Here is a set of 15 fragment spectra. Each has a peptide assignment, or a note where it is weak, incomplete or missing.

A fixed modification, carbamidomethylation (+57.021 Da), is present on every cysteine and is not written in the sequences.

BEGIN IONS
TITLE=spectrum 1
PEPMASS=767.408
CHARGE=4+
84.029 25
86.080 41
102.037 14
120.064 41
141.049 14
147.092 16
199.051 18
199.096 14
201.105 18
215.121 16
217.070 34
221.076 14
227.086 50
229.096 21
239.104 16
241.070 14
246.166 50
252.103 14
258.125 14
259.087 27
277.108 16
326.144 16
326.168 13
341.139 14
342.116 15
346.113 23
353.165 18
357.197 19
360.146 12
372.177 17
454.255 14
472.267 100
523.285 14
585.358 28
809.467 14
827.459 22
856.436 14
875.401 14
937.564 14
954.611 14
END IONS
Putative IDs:
- LGVTSGSATAFSEELGTEEFVQQLLPEVK (toss-up, 60%)
- something else (toss-up, 40%)
Fragment ions:
| m/z | ion |
|---|---|
| 585.358 | y_5 |
| 809.467 | y_7-17 |

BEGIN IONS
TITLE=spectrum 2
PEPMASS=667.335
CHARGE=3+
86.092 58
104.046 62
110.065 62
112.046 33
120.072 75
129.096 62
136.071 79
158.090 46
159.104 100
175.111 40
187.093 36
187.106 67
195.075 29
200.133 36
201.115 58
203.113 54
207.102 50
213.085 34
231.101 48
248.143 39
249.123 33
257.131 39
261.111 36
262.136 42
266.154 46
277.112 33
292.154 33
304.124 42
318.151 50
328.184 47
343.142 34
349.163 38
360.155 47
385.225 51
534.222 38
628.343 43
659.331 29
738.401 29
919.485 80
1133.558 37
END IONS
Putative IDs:
- SVMVSSFETIYQTAATHK (toss-up, 60%)
- something else (toss-up, 40%)
Fragment ions:
| m/z | ion |
|---|---|
| 385.225 | y_3 |
| 628.343 | y_6 |
| 187.106 | b_2 |
| 318.151 | b_3 |
| 738.401 | y_7-18 |

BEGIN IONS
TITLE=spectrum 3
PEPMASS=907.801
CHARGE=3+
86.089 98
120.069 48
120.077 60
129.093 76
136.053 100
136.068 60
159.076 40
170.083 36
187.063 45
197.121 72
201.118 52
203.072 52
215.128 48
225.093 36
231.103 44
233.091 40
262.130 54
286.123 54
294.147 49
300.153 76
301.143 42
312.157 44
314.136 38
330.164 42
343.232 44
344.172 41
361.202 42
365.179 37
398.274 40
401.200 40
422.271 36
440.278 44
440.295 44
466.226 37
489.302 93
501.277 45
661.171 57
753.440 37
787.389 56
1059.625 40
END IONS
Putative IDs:
- ADLTMAMVNSGETIDLSAIEGIKVDK (toss-up, 60%)
- something else (toss-up, 40%)
Fragment ions:
| m/z | ion |
|---|---|
| 361.202 | y_3 |
| 489.302 | y_4 |
| 1059.625 | y_10 |
| 300.153 | b_3 |
| 401.200 | b_4 |
| 159.076 | a_2 |

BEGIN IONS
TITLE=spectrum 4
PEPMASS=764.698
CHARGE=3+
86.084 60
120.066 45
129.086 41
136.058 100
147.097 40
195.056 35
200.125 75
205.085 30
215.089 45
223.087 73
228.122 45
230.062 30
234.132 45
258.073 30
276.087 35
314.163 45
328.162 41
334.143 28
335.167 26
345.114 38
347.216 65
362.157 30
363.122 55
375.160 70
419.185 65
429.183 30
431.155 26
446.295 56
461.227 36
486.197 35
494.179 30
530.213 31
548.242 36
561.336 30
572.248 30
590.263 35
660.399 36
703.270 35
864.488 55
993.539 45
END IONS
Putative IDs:
- NIM(ox)QSMVDNSYEGFVDVISK (very likely, 90%)
Mods: oxidation on M3
Elemental formula: C98H154N24O35S2
Matched intensity: 19%
Fragment ions:
| m/z | ion |
|---|---|
| 446.295 | y_4 |
| 561.336 | y_5 |
| 660.399 | y_6 |
| 864.488 | y_8 |
| 993.539 | y_9 |
| 590.263 | b_5 |
| 486.197 | b_4-17 |
| 572.248 | b_5-18 |

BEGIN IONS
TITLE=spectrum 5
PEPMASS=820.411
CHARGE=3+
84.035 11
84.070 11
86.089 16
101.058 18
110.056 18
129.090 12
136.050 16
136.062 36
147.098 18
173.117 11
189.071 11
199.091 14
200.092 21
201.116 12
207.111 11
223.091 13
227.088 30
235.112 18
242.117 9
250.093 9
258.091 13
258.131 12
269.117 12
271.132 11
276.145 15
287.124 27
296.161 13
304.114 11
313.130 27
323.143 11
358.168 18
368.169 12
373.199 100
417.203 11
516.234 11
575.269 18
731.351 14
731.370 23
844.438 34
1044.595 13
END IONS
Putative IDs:
- SAQAASTSSYVQAYSIIGVSDPEK (toss-up, 60%)
- something else (toss-up, 40%)
Fragment ions:
| m/z | ion |
|---|---|
| 373.199 | y_3 |
| 575.269 | y_5 |
| 731.351 | y_7 |
| 844.438 | y_8 |
| 358.168 | b_4 |
| 516.234 | b_6 |
| 269.117 | b_3-18 |

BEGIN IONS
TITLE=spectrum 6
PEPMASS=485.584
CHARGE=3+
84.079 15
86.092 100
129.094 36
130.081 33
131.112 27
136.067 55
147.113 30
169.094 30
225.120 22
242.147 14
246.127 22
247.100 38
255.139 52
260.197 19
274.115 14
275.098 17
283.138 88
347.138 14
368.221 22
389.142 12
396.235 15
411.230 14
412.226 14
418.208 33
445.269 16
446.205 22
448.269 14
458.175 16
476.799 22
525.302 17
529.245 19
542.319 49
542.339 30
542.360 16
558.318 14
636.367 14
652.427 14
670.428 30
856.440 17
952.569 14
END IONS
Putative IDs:
- IQYGGS(ph)VKPANIK (near certain, 98%)
Mods: phosphorylation on S6
Elemental formula: C62H104N17O21P
Matched intensity: 29%
Fragment ions:
| m/z | ion |
|---|---|
| 147.113 | y_1 |
| 260.197 | y_2 |
| 445.269 | y_4 |
| 542.339 | y_5 |
| 670.428 | y_6 |
| 242.147 | b_2 |
| 525.302 | y_5-17 |
| 448.269 | y_9-98^2 |
| 952.569 | y_10-98 |
| 558.318 | y_11-98^2 |
| 225.120 | b_2-17 |
| 283.138 | int(PAN) |

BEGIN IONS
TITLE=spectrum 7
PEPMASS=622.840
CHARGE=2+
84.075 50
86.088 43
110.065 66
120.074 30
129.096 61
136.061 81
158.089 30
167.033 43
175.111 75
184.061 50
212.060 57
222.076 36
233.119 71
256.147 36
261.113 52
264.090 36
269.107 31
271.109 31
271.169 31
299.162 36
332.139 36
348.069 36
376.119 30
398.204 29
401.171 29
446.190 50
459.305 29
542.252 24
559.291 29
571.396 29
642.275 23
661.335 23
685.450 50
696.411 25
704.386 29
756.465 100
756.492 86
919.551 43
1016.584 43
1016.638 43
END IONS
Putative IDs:
- NNPYANIIAVR (very likely, 90%)
Mods: none
Elemental formula: C55H89N17O16
Matched intensity: 14%
Fragment ions:
| m/z | ion |
|---|---|
| 571.396 | y_5 |
| 756.465 | y_7 |
| 919.551 | y_8 |
| 1016.584 | y_9 |
| 158.089 | y_1-17 |

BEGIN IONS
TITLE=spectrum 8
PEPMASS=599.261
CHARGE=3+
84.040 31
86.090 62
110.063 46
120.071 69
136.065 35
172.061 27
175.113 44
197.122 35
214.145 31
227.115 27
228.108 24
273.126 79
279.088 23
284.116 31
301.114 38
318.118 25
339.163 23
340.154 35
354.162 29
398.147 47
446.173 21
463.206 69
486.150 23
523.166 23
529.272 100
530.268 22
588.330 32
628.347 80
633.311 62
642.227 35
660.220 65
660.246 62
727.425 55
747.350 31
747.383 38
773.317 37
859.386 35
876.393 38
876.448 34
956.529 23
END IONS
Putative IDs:
- HYDEDIFENGIQCR (very likely, 90%)
Mods: only the fixed ones
Elemental formula: C76H110N22O27S
Matched intensity: 28%
Fragment ions:
| m/z | ion |
|---|---|
| 463.206 | y_3 |
| 633.311 | y_5 |
| 747.350 | y_6 |
| 876.393 | y_7 |
| 660.220 | b_5 |
| 773.317 | b_6 |
| 318.118 | y_2-17 |
| 446.173 | y_3-17 |
| 398.147 | b_3-18 |
| 301.114 | int(ENG) |
| 523.166 | int(YDED) |

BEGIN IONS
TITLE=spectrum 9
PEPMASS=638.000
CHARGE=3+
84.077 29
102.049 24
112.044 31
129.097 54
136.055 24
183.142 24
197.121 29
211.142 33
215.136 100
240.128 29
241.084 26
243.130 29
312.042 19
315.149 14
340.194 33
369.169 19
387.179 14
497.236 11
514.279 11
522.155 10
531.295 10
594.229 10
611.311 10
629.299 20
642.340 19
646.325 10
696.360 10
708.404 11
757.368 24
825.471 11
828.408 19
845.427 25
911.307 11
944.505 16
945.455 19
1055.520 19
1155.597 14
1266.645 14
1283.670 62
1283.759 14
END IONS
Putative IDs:
- EIEEKPLEVAQDRNNK (very likely, 90%)
Mods: none
Elemental formula: C80H134N24O30
Matched intensity: 48%
Fragment ions:
| m/z | ion |
|---|---|
| 531.295 | y_4 |
| 646.325 | y_5 |
| 845.427 | y_7 |
| 944.505 | y_8 |
| 1283.670 | y_11 |
| 642.340 | y_11^2 |
| 243.130 | b_2 |
| 1266.645 | b_11 |
| 514.279 | y_4-17 |
| 629.299 | y_5-17 |
| 315.149 | y_5-17^2 |
| 757.368 | y_6-17 |
| 828.408 | y_7-17 |
| 1055.520 | y_9-18 |
| 611.311 | b_5-18 |
| 215.136 | a_2 |
| 211.142 | int(PL) |

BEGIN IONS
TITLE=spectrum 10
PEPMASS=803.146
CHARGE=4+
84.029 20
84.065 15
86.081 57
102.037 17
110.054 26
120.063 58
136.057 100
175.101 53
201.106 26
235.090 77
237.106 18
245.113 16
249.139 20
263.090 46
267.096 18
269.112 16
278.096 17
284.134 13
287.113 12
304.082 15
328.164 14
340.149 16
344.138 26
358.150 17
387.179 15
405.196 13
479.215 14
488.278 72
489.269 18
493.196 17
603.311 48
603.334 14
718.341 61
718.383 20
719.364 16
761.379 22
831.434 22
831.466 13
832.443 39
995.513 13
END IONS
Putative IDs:
- DFFTLHEKFEELYNETATYIDDLAER (toss-up, 60%)
- something else (toss-up, 40%)
Fragment ions:
| m/z | ion |
|---|---|
| 488.278 | y_4 |
| 603.311 | y_5 |
| 718.341 | y_6 |
| 831.434 | y_7 |

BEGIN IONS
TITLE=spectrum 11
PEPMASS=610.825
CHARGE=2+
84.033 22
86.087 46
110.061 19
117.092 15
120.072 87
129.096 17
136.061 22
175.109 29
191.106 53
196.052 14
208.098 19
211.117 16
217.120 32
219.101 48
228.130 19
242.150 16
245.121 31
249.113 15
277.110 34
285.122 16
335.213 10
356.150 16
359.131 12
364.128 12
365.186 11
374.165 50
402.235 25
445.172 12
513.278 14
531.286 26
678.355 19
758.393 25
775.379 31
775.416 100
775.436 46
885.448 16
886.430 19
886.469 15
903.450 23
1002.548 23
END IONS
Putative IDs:
- AFVQPFELNR (very likely, 90%)
Mods: none
Elemental formula: C57H85N15O15
Matched intensity: 22%
Fragment ions:
| m/z | ion |
|---|---|
| 531.286 | y_4 |
| 678.355 | y_5 |
| 775.416 | y_6 |
| 1002.548 | y_8 |
| 513.278 | y_4-18 |
| 758.393 | y_6-17 |
| 885.448 | y_7-18 |
| 886.430 | y_7-17 |

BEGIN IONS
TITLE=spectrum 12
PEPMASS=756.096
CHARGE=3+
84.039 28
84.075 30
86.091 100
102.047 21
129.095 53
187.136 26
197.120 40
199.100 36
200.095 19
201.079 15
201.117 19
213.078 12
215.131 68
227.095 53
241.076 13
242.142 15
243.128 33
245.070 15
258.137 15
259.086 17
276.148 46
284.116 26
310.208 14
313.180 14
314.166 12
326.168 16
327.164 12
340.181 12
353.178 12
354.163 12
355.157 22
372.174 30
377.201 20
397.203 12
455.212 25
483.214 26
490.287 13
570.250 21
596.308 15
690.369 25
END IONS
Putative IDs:
- ITLSPEGAQLLLEEIQAALKE (toss-up, 45%)
- something else (toss-up, 55%)
Fragment ions:
| m/z | ion |
|---|---|
| 310.208 | b_3-18 |

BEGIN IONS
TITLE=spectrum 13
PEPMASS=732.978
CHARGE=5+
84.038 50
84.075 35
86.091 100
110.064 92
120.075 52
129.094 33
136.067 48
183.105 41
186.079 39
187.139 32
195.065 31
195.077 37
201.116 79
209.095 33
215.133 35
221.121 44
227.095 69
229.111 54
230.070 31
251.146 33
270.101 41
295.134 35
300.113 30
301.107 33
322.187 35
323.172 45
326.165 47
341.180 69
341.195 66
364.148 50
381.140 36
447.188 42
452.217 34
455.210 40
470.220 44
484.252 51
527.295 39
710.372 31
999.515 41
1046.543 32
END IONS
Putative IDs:
- AALNNPEVEVVAVNDLTDANMLAHLLQYDSVHGK (toss-up, 60%)
- something else (toss-up, 40%)
Fragment ions:
| m/z | ion |
|---|---|
| 341.195 | y_3 |
| 527.295 | y_5 |
| 1046.543 | y_9 |
| 484.252 | b_5 |

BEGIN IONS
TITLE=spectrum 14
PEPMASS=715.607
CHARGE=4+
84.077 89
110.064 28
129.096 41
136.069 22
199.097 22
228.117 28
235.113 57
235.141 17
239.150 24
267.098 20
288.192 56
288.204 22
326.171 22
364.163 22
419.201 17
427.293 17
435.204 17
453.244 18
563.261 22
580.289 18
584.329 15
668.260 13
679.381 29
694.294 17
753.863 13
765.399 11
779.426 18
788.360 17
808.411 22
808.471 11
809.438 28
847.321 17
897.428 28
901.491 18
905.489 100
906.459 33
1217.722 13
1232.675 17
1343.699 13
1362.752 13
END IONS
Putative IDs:
- KLNVYRGS(ph)EHPHEAQKPEVYELR (long shot, 30%)
- KLNVY(ph)RGSEHPHEAQKPEVYELR (long shot, 25%)
- something else (toss-up, 45%)
Fragment ions (top candidate):
| m/z | ion |
|---|---|
| 288.204 | y_2 |
| 679.381 | y_5 |
| 808.411 | y_6 |
| 905.489 | y_7 |
| 453.244 | y_7^2 |
| 1232.675 | y_10 |
| 1343.699 | y_11-18 |
| 765.399 | b_13-98^2 |
| 326.171 | int(PEV) |
| 364.163 | int(EHP) |
| 435.204 | int(PHEA) |
| 563.261 | int(PHEAQ) |

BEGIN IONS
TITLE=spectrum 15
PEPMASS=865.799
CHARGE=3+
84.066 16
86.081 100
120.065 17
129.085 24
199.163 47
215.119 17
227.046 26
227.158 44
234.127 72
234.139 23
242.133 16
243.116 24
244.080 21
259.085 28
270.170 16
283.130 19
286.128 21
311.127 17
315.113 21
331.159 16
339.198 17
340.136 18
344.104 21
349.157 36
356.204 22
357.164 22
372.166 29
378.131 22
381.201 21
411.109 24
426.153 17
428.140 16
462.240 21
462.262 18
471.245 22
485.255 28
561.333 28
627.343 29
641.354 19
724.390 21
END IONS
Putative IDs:
- LLEEVGVIQDALTNNDFYVIDSK (toss-up, 60%)
- something else (toss-up, 40%)
Fragment ions:
| m/z | ion |
|---|---|
| 462.262 | y_4 |
| 561.333 | y_5 |
| 724.390 | y_6 |
| 485.255 | b_4 |
| 641.354 | b_6 |
| 331.159 | y_3-18 |

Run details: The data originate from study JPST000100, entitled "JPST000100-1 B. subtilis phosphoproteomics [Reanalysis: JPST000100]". The sample was taken from Bacillus subtilis. Cleavage enzyme: trypsin. MS used: TripleTOF 5600.